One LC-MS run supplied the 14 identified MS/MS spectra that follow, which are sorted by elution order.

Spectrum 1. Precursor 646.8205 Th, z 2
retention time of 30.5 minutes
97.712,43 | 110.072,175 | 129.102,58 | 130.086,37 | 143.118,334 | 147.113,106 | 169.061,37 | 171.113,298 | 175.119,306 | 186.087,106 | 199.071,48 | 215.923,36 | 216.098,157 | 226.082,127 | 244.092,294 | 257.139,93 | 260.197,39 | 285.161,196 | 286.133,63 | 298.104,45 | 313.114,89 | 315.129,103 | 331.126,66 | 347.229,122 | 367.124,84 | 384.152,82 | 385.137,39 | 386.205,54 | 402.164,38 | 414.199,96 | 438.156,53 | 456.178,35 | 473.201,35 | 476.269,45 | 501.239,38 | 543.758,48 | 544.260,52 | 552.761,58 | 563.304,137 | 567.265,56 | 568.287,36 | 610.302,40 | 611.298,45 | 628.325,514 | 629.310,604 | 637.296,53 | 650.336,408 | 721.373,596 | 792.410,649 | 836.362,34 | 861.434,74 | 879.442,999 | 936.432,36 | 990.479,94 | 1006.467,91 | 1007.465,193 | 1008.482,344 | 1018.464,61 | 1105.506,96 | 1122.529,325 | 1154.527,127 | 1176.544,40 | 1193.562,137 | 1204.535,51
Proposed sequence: VANESAASSESIK, probability 0.99
Intensity explained: 64% | Stretches of unproven order: none
Annotated peaks: {"y1": 147.113, "y2": 260.197, "y3": 347.229, "y4": 476.269, "y5": 563.304, "y6": 650.336, "y7": 721.373, "y8": 792.410, "y9": 879.442, "y10": 1008.482, "y11": 1122.529, "y12": 1193.562, "b2": 171.113, "b4": 414.199, "y1-H2O": 129.102, "y1-NH3": 130.086, "y9-H2O": 861.434, "y10-H2O": 990.479, "y11-NH3": 1105.506, "y11-H2O++": 552.761, "y12-NH3": 1176.544, "a2": 143.118, "a4": 386.205, "int(AN)": 186.087, "int(NE-CO)": 216.098, "int(NE-H2O)": 226.082, "int(NE)": 244.092, "int(NES-H2O)": 313.114, "int(ANE)": 315.129, "int(NES)": 331.126, "int(ANES)": 402.164}

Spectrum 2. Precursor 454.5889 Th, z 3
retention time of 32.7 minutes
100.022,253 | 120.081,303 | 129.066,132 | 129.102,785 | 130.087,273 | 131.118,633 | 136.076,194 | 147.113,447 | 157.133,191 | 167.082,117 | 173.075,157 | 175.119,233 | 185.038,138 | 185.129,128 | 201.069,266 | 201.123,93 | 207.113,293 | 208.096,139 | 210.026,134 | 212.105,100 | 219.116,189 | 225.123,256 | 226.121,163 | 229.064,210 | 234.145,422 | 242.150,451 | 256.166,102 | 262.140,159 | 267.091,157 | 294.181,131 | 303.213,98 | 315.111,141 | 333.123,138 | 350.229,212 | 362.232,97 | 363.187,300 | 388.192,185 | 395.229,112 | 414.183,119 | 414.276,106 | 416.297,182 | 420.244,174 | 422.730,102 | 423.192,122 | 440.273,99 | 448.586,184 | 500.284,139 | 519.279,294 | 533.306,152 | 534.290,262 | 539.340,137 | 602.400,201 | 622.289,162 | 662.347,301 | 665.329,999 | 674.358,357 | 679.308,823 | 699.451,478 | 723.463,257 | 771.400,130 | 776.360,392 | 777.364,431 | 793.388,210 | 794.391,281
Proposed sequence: QQYDKPSVLKR, probability 0.90
Intensity explained: 12% | Stretches of unproven order: Q1-D4, S7-V8
Annotated peaks: {"y1": 175.119, "y2": 303.213, "y3": 416.297, "y5": 602.400, "y6": 699.451, "y6++": 350.229, "y7++": 414.276, "prec-H2O+++": 448.586, "Y immonium": 136.076}

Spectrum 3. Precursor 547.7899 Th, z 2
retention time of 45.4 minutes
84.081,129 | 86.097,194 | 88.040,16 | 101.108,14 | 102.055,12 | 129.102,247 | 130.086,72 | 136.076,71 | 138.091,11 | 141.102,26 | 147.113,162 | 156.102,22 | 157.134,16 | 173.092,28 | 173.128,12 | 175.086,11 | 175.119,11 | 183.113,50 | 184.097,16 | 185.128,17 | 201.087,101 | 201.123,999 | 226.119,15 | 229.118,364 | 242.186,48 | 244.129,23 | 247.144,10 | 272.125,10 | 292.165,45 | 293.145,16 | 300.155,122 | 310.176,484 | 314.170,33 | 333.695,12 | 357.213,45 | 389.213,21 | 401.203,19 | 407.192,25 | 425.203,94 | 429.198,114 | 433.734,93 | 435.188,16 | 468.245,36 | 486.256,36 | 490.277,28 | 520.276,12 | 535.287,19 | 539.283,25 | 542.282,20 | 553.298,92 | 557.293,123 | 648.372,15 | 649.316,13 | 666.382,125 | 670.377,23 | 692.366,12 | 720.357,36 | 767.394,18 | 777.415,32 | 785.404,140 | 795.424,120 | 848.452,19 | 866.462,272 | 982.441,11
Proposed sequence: DLAEIKDYK, probability 0.99
Intensity explained: 90% | Stretches of unproven order: none
Annotated peaks: {"y1": 147.113, "y2": 310.176, "y3": 425.203, "y4": 553.298, "y5": 666.382, "y5++": 333.695, "y6": 795.424, "y7": 866.462, "y7++": 433.734, "y8++": 490.277, "b2": 229.118, "b3": 300.155, "b4": 429.198, "b5": 542.282, "b6": 670.377, "b7": 785.404, "y1-H2O": 129.102, "y1-NH3": 130.086, "y2-H2O": 292.165, "y3-H2O": 407.192, "y4-H2O": 535.287, "y5-H2O": 648.372, "y6-H2O": 777.415, "y6-H2O++": 389.213, "y7-H2O": 848.452, "b7-H2O": 767.394, "a1": 88.040, "a2": 201.123, "a4": 401.203, "int(LA-CO)": 157.134, "int(AE-CO)": 173.092, "int(LA)": 185.128, "int(AE)": 201.087, "int(IK)": 242.186, "int(KD)": 244.129, "int(LAE)": 314.170, "int(IKD)": 357.213, "int(EIKD)": 486.256, "int(IKDY)": 520.276, "K-NH3 immonium": 84.081, "L/I immonium": 86.097, "K immonium": 101.108, "E immonium": 102.055, "Y immonium": 136.076}

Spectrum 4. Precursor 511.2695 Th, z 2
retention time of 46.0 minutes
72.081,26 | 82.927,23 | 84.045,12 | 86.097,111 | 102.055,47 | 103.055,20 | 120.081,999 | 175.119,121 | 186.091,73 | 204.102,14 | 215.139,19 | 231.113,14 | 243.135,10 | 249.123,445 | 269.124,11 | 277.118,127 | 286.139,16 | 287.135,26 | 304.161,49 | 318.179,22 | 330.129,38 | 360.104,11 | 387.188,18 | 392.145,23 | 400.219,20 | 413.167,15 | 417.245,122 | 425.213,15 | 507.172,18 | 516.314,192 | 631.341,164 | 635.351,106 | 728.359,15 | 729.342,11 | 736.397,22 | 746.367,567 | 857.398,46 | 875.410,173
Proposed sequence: GDITPIYSR, probability 0.90
Intensity explained: 11% | Stretches of unproven order: G1-I3, P5-I6, Y7-S8
Annotated peaks: {"y1": 175.119, "y3": 425.213, "y5": 635.351, "y5++": 318.179, "y6": 736.397, "b3": 286.139, "b4": 387.188, "L/I immonium": 86.097}
Probably mixed in: FEDDVIER [z=2] - b2 277.118, y2 304.161, b3 392.145, y3 417.245, b4 507.172, y4 516.314, y5 631.341, y6 746.367, y7 875.410

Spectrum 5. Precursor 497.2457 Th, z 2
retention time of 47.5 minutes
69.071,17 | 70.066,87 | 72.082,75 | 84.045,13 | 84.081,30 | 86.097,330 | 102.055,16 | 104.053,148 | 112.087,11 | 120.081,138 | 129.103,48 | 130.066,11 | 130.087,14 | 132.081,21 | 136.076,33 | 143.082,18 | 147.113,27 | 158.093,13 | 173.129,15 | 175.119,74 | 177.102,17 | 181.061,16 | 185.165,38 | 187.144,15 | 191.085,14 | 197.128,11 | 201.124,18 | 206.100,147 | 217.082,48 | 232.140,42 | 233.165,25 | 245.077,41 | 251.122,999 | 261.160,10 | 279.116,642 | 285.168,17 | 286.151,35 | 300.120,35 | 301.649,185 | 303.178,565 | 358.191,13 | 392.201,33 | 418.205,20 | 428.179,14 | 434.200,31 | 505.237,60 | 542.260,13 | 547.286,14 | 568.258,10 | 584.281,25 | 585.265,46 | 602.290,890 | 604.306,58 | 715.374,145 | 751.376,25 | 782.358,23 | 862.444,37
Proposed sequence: MFIPSDQR, probability 0.99
Intensity explained: 84% | Stretches of unproven order: none
Annotated peaks: {"y1": 175.119, "y2": 303.178, "y3": 418.205, "y4": 505.237, "y5": 602.290, "y5++": 301.649, "y6": 715.374, "y6++": 358.191, "y7": 862.444, "b2": 279.116, "b3": 392.201, "y1-NH3": 158.093, "y2-H2O": 285.168, "y2-NH3": 286.151, "y5-H2O": 584.281, "y5-NH3": 585.265, "a2": 251.122, "int(FI-CO)": 233.165, "int(FI)": 261.160, "int(PSD)": 300.120, "int(PSDQ)": 428.179, "P immonium": 70.066, "Q-NH3 immonium": 84.045, "L/I immonium": 86.097, "M immonium": 104.053, "R-NH3 immonium": 112.087, "F immonium": 120.081}
Probably mixed in: DEFGISDGR [z=2] - y2 232.140, b2 245.077, y4 434.200, y5 547.286, y6 604.306, y7 751.376

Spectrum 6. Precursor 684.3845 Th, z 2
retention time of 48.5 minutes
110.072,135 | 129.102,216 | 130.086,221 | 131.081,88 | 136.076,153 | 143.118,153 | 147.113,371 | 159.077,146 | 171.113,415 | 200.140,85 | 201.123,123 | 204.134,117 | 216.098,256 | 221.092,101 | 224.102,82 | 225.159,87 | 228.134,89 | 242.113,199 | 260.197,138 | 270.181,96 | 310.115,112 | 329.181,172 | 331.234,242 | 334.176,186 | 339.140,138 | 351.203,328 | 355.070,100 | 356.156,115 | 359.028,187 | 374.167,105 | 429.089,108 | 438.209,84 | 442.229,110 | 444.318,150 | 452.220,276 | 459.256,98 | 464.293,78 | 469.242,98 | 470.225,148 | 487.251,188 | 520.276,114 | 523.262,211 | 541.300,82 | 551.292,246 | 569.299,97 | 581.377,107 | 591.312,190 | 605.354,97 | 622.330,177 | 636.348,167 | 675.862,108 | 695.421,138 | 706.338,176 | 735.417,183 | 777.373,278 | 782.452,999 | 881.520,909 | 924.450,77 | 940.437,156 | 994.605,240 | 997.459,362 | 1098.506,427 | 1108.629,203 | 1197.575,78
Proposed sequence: GTTNLVSNHIAIK, probability 0.99
Intensity explained: 50% | Stretches of unproven order: G1-T2, T3-N4
Annotated peaks: {"y1": 147.113, "y2": 260.197, "y3": 331.234, "y4": 444.318, "y5": 581.377, "y6": 695.421, "y7": 782.452, "y8": 881.520, "y9": 994.605, "y11++": 605.354, "b2": 159.077, "b4": 374.167, "b5": 487.251, "b9": 924.450, "y1-H2O": 129.102, "y1-NH3": 130.086, "b3-H2O": 242.113, "b4-H2O": 356.156, "b5-H2O": 469.242, "b5-NH3": 470.225, "a2": 131.081, "a5": 459.256, "int(NL-CO)": 200.140, "int(TN)": 216.098, "int(NL)": 228.134, "int(TNL)": 329.181, "int(SNH)": 339.140, "int(VSNH)": 438.209, "H immonium": 110.072}
Probably mixed in: VAVTGYADAGTGSAK [z=2] - b2 171.113, b3 270.181, y6 520.276, b6 591.312, y8 706.338, b8 777.373, y10 940.437, y11 997.459, y12 1098.506, y13 1197.575

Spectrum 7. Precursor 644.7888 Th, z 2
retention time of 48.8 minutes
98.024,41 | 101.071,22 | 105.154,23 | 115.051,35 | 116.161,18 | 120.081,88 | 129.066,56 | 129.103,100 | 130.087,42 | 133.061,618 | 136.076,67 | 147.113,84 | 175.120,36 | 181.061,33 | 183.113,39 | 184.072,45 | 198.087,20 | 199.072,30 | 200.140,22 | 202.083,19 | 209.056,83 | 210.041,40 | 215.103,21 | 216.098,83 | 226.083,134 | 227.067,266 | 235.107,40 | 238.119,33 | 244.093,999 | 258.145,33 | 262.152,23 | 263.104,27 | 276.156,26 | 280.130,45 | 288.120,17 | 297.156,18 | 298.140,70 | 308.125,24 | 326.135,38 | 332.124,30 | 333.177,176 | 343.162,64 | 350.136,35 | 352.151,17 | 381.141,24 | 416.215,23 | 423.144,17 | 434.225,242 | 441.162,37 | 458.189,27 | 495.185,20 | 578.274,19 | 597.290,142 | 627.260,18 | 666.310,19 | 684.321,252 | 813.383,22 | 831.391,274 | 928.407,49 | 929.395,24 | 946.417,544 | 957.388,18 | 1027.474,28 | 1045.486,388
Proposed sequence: DQVDFSYTGEK, probability 0.99
Intensity explained: 75% | Stretches of unproven order: D1-Q2
Annotated peaks: {"y1": 147.113, "y2": 276.156, "y3": 333.177, "y4": 434.225, "y5": 597.290, "y6": 684.321, "y7": 831.391, "y8": 946.417, "y9": 1045.486, "b2": 244.093, "b3": 343.162, "b4": 458.189, "y1-H2O": 129.103, "y1-NH3": 130.087, "y2-H2O": 258.145, "y4-H2O": 416.215, "y6-H2O": 666.310, "y7-H2O": 813.383, "y8-H2O": 928.407, "y8-NH3": 929.395, "y9-H2O": 1027.474, "y10-H2O++": 578.274, "b2-H2O": 226.083, "b2-NH3": 227.067, "b3-NH3": 326.135, "b4-NH3": 441.162, "a2": 216.098, "int(VD)": 215.103, "int(FS)": 235.107, "int(DF)": 263.104, "int(TGE)": 288.120, "int(DFS-H2O)": 332.124, "int(DFS)": 350.136, "int(SYT)": 352.151, "Q immonium": 101.071, "F immonium": 120.081, "Y immonium": 136.076}

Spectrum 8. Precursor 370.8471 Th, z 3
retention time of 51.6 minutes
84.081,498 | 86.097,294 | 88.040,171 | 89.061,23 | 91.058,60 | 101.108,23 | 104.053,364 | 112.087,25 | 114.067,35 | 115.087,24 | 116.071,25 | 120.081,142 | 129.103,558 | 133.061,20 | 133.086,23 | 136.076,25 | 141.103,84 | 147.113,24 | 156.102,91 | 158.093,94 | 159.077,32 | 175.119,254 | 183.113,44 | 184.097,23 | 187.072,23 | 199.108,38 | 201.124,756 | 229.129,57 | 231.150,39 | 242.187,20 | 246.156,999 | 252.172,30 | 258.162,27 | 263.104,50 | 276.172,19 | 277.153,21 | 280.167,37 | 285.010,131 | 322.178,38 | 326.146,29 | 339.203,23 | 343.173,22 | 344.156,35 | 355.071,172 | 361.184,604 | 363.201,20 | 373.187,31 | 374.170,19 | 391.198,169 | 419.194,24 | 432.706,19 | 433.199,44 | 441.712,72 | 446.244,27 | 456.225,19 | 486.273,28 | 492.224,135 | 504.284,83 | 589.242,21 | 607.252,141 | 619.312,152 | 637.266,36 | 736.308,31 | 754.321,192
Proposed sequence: DIKFDMDAR, probability 0.99
Intensity explained: 75% | Stretches of unproven order: D1-I2
Annotated peaks: {"y1": 175.119, "y2": 246.156, "y3": 361.184, "y4": 492.224, "y5": 607.252, "y6": 754.321, "y7++": 441.712, "b4": 504.284, "b5": 619.312, "y1-NH3": 158.093, "y2-NH3": 229.129, "y3-H2O": 343.173, "y3-NH3": 344.156, "y5-H2O": 589.242, "y6-H2O": 736.308, "y7-H2O++": 432.706, "b3-H2O": 339.203, "b4-H2O": 486.273, "a1": 88.040, "a2": 201.124, "int(DA-CO)": 159.077, "int(DA)": 187.072, "int(IK)": 242.187, "int(FD)": 263.104, "int(KF)": 276.172, "int(KFD)": 391.198, "K-NH3 immonium": 84.081, "L/I immonium": 86.097, "K immonium": 101.108, "M immonium": 104.053, "R-NH3 immonium": 112.087, "F immonium": 120.081}

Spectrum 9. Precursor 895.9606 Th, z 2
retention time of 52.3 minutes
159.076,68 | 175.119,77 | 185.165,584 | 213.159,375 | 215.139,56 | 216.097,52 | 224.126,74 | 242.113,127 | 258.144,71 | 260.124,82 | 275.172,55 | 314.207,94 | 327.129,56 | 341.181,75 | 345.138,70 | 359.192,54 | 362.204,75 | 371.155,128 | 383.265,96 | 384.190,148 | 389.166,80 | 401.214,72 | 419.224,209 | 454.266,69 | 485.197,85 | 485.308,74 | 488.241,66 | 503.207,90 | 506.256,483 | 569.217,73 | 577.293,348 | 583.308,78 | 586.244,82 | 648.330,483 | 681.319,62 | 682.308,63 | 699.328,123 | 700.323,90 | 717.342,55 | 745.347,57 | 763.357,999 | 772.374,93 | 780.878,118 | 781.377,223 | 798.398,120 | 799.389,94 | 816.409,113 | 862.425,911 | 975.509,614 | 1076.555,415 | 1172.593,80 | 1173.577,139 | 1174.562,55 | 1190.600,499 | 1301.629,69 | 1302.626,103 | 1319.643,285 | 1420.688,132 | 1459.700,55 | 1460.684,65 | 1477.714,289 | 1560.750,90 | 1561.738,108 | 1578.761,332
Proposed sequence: VITGTENTLVDAASGSQK, probability 0.99
Intensity explained: 86% | Stretches of unproven order: V1-I2, Q17-K18
Annotated peaks: {"y2": 275.172, "y3": 362.204, "y4": 419.224, "y5": 506.256, "y6": 577.293, "y7": 648.330, "y8": 763.357, "y9": 862.425, "y10": 975.509, "y11": 1076.555, "y12": 1190.600, "y13": 1319.643, "y14": 1420.688, "y15": 1477.714, "y16": 1578.761, "b2": 213.159, "b3": 314.207, "b8": 816.409, "y2-NH3": 258.144, "y4-H2O": 401.214, "y5-H2O": 488.241, "y8-H2O": 745.347, "y12-H2O": 1172.593, "y12-NH3": 1173.577, "y13-H2O": 1301.629, "y13-NH3": 1302.626, "y15-H2O": 1459.700, "y15-NH3": 1460.684, "y16-H2O": 1560.750, "y16-NH3": 1561.738, "y16-H2O++": 780.878, "y16-NH3++": 781.377, "b5-H2O": 454.266, "b6-H2O": 583.308, "b8-H2O": 798.398, "b8-NH3": 799.389, "a2": 185.165, "int(TG)": 159.076, "int(IT)": 215.139, "int(NT)": 216.097, "int(TGT-H2O)": 242.113, "int(TGT)": 260.124, "int(TEN-H2O)": 327.129, "int(TEN)": 345.138, "int(TGTE)": 389.166}

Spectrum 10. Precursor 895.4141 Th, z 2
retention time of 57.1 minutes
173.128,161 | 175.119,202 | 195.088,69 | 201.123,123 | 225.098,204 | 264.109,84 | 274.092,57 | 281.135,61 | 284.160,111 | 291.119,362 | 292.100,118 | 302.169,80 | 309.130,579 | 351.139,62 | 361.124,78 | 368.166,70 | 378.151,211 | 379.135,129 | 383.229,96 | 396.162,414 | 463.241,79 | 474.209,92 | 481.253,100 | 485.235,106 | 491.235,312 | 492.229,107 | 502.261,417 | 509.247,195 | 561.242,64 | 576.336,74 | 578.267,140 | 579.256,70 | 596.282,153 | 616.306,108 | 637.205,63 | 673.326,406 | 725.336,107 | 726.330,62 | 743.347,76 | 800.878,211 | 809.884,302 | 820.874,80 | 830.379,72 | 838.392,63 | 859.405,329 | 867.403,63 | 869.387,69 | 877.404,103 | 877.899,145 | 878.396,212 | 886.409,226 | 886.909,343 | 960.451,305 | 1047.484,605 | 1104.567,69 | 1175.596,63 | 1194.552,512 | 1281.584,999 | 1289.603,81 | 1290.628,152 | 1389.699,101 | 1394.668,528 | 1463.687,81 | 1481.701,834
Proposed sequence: NGHSLSFSTWGNPTER, probability 0.99
Intensity explained: 81% | Stretches of unproven order: P13-E15
Annotated peaks: {"y1": 175.119, "y4": 502.261, "y5": 616.306, "y6": 673.326, "y7": 859.405, "y8": 960.451, "y9": 1047.484, "y10": 1194.552, "y11": 1281.584, "y12": 1394.668, "y13": 1481.701, "y14++": 809.884, "y15++": 838.392, "b3": 309.130, "b4": 396.162, "b5": 509.247, "b6": 596.282, "b7": 743.347, "b8": 830.379, "y4-NH3": 485.235, "y13-H2O": 1463.687, "y14-H2O++": 800.878, "b3-H2O": 291.119, "b4-H2O": 378.151, "b4-NH3": 379.135, "b5-H2O": 491.235, "b6-H2O": 578.267, "b6-NH3": 579.256, "b7-H2O": 725.336, "a3": 281.135, "a4": 368.166, "a5": 481.253, "prec-H2O++": 886.409, "prec-NH3++": 886.909, "int(SL-CO)": 173.128, "int(GH)": 195.088, "int(SL)": 201.123, "int(HS)": 225.098}

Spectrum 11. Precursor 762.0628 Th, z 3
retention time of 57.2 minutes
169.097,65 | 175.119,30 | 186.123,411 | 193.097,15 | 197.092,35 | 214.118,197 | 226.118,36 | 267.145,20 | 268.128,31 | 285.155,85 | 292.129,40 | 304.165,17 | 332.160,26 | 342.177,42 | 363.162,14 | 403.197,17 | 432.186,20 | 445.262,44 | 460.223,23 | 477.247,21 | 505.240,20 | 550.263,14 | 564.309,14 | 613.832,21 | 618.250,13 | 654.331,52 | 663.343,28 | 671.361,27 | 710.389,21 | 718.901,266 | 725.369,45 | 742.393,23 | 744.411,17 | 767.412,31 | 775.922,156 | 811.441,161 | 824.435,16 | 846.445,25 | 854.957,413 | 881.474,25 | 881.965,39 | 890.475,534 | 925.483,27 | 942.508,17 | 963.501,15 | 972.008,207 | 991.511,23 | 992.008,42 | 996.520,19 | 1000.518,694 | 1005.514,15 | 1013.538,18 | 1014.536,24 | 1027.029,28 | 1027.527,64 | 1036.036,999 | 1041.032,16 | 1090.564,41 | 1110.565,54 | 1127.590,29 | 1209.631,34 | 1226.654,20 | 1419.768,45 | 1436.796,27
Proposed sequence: NVAGYASANPIVNATVAPENRR, probability 0.99
Intensity explained: 94% | Stretches of unproven order: N1-V2, P10-I11, T15-V16, P18-E19, N20-R21
Annotated peaks: {"y1": 175.119, "y3": 445.262, "y5": 671.361, "y6": 742.393, "y8": 942.508, "y9": 1013.538, "y10": 1127.590, "y11": 1226.654, "y11++": 613.832, "y13": 1436.796, "y13++": 718.901, "y14++": 775.922, "y15++": 811.441, "y16++": 854.957, "y17++": 890.475, "y18++": 972.008, "y19++": 1000.518, "y20++": 1036.036, "b2": 214.118, "b3": 285.155, "b4": 342.177, "b5": 505.240, "y5-NH3": 654.331, "y6-NH3": 725.369, "y7-NH3": 824.435, "y8-NH3": 925.483, "y9-NH3": 996.520, "y10-NH3": 1110.565, "y11-NH3": 1209.631, "y13-NH3": 1419.768, "y13-NH3++": 710.389, "y14-NH3++": 767.412, "y16-NH3++": 846.445, "y17-H2O++": 881.474, "y17-NH3++": 881.965, "y18-NH3++": 963.501, "y19-H2O++": 991.511, "y19-NH3++": 992.008, "y20-H2O++": 1027.029, "y20-NH3++": 1027.527, "b2-NH3": 197.092, "b3-H2O": 267.145, "b3-NH3": 268.128, "a2": 186.123, "a5": 477.247, "int(AP)": 169.097, "int(AGY)": 292.129}

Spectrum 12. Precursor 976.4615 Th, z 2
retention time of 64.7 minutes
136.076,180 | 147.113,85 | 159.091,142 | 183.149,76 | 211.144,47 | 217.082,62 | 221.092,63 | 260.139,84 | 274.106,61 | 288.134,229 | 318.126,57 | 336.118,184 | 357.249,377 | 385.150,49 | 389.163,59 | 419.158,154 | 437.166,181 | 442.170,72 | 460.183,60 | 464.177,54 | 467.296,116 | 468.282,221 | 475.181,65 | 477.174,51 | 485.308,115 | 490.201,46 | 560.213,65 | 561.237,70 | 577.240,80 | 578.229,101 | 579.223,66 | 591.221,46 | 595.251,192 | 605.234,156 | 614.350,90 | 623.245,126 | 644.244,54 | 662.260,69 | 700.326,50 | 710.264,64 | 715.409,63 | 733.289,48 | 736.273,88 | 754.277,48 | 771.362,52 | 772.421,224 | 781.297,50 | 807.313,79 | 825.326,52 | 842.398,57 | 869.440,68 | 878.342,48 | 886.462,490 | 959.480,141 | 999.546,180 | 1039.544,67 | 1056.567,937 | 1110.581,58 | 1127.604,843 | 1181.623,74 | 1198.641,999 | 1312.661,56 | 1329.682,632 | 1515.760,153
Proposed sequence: YGDTWMAAGINGTEQPIK, probability 0.99
Intensity explained: 84% | Stretches of unproven order: Y1-G2, G12-T13, P16-I17
Annotated peaks: {"y1": 147.113, "y3": 357.249, "y4": 485.308, "y5": 614.350, "y7": 772.421, "y8": 886.462, "y9": 999.546, "y10": 1056.567, "y11": 1127.604, "y12": 1198.641, "y13": 1329.682, "y14": 1515.760, "b2": 221.092, "b3": 336.118, "b4": 437.166, "b5": 623.245, "b7": 825.326, "y4-H2O": 467.296, "y4-NH3": 468.282, "y8-NH3": 869.440, "y10-NH3": 1039.544, "y11-NH3": 1110.581, "y12-NH3": 1181.623, "y13-NH3": 1312.661, "b4-H2O": 419.158, "b5-H2O": 605.234, "b6-H2O": 736.273, "b7-H2O": 807.313, "b8-H2O": 878.342, "a5": 595.251, "int(PI-CO)": 183.149, "int(PI)": 211.144, "int(DT)": 217.082, "int(TW-CO)": 260.139, "int(TW)": 288.134, "int(WM)": 318.126, "int(WMA)": 389.163, "int(GDTW)": 460.183, "Y immonium": 136.076, "W immonium": 159.091}

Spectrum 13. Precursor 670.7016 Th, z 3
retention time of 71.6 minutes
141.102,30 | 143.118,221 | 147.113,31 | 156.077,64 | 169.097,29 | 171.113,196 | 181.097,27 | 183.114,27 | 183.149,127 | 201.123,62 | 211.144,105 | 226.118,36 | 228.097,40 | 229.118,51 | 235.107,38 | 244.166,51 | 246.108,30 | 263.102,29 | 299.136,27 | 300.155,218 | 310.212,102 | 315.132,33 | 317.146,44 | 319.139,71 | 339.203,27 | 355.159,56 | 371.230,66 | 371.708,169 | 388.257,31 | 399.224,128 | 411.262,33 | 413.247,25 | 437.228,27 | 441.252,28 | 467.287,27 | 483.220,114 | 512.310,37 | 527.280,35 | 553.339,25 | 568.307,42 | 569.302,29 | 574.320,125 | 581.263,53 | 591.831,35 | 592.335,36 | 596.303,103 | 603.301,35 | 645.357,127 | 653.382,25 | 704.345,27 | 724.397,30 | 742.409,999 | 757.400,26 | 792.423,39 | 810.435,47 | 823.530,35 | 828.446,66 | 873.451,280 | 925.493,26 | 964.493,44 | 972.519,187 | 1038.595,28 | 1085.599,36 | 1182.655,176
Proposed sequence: GLEVISTGAPIVMPAGEQIK, probability 0.99
Intensity explained: 84% | Stretches of unproven order: G1-L2, S6-A9, G16-E17, Q18-I19
Annotated peaks: {"y1": 147.113, "y3": 388.257, "y5": 574.320, "y6": 645.357, "y7": 742.409, "y7++": 371.708, "y8": 873.451, "y8++": 437.228, "y9": 972.519, "y10": 1085.599, "y11": 1182.655, "y11++": 591.831, "b2": 171.113, "b3": 300.155, "b4": 399.224, "b5": 512.310, "b9": 828.446, "b10": 925.493, "y3-NH3": 371.230, "y7-H2O": 724.397, "b9-H2O": 810.435, "a2": 143.118, "int(AP-CO)": 141.102, "int(AP)": 169.097, "int(IS-H2O)": 183.114, "int(PI-CO)": 183.149, "int(IS)": 201.123, "int(PI)": 211.144, "int(GAP)": 226.118, "int(STG-H2O)": 228.097, "int(EV)": 229.118, "int(STG)": 246.108, "int(PIV)": 310.212, "int(GEQ)": 315.132, "int(STGA)": 317.146, "int(GAPI)": 339.203, "int(PAGE)": 355.159, "int(PIVM)": 441.252, "int(PAGEQ)": 483.220, "int(PAGEQI)": 596.303, "y11++ iso1": 592.335}

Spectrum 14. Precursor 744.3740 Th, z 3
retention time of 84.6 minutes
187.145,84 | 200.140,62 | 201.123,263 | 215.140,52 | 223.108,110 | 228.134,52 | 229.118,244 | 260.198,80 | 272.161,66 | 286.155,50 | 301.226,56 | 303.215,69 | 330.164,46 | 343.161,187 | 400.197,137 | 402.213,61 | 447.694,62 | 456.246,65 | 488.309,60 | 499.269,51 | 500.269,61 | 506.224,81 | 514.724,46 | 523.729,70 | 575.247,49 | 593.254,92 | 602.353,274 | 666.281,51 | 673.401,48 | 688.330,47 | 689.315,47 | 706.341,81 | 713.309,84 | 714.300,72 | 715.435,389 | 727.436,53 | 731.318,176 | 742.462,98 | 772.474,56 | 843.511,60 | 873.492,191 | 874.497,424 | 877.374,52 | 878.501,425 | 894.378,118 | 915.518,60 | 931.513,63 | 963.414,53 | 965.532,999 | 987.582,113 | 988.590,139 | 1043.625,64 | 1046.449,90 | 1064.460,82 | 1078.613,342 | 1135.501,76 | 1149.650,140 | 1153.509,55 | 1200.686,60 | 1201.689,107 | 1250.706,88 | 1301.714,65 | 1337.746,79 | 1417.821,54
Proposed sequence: VETETGNYSTAISYINDILK, probability 0.99
Intensity explained: 62% | Stretches of unproven order: V1-E2, E4-N7, L19-K20
Annotated peaks: {"y2": 260.198, "y3++": 187.145, "y4": 488.309, "y5": 602.353, "y6": 715.435, "y7": 878.501, "y8": 965.532, "y9": 1078.613, "y10": 1149.650, "y11": 1250.706, "y12": 1337.746, "b2": 229.118, "b3": 330.164, "b7": 731.318, "b8": 894.378, "b11": 1153.509, "b7-H2O": 713.309, "b7-NH3": 714.300, "b8-NH3": 877.374, "b9-H2O": 963.414, "b10-H2O": 1064.460, "b11-H2O": 1135.501, "a2": 201.123, "int(IN-CO)": 200.140, "int(IN)": 228.134, "int(AIS)": 272.161, "int(IND)": 343.161, "int(INDI)": 456.246, "int(YIND)": 506.224}

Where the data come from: Taxonomy: Segatella baroniae B14. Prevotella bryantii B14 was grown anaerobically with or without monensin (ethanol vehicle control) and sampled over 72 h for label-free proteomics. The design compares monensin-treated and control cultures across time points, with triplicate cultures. Sample details: strain: B14; material: cells; medium: M2-B. The proteins had been digested by trypsin. The instrument was Q Exactive HF, and the fragmentation method was HCD.